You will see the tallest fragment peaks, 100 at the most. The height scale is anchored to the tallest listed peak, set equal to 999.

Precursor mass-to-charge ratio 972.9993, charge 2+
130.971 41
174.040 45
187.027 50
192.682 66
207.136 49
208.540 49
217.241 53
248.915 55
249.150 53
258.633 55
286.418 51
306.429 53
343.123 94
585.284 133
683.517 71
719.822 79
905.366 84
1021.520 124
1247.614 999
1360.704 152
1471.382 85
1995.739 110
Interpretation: EQDLVIPEPSNVGVSYAK (about even)
Neutral mass: 1943.984 Da
Peak labels:
| m/z | ion |
|---|---|
| 585.284 | b5 |
| 1021.520 | b9 |
| 1247.614 | y12 |
| 1360.704 | y13 |

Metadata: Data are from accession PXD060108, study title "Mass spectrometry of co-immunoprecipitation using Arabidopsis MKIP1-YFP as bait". The specimen is from Arabidopsis thaliana. Sample conditions: strain: Col-0; extract: anti-YFP co-immunoprecipitate. For digestion, trypsin was used. Mass spectrometer used: Q Exactive. The peak lists were processed by MaxQuant, which moves fragments of known charge to their 1+ m/z.